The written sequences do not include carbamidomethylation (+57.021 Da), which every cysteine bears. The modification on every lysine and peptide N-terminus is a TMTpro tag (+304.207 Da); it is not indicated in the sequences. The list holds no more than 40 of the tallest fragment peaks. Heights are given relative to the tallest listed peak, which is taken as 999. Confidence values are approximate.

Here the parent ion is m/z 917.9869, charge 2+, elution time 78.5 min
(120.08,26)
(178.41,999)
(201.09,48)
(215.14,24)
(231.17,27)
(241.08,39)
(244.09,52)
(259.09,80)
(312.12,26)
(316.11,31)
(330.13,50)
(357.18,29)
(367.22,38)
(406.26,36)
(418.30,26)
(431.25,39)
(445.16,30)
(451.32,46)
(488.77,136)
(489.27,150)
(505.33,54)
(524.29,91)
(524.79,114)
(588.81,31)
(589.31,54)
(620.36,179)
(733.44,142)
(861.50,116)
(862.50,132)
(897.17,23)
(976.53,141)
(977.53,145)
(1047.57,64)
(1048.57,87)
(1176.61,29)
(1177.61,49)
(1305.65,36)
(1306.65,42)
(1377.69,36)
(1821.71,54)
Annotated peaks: y2 = 231.17; internal AEE-H2O = 312.12; internal DAE = 316.11; internal AEE = 330.13; internal DLQ = 357.18; b1 = 406.26; internal DAEE = 445.16; b2 = 505.33; b3 = 620.36; b4 = 733.44; b5 = 861.50; b6 = 976.53; b6 isotope = 977.53; b7 = 1047.57; b8 = 1176.61; b9 = 1305.65; b9 isotope = 1306.65
Best match: TVDLQDAEEAVELV, probability 0.99
Chemical formula: C73[13C]7H132N16[15N]2O30
Theoretical neutral mass: 1833.9532 Da
Mass error: +3.3 ppm
Intensity explained: 33%
Source protein: DNA replication licensing factor MCM3 (MCM3, P25205)
Precursor neutral mass: 1833.959 Da

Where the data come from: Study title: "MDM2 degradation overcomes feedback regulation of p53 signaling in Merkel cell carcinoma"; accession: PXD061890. Sample species: Homo sapiens. The protease used was trypsin. The spectra come from Orbitrap Fusion Lumos, and fragmentation was by HCD.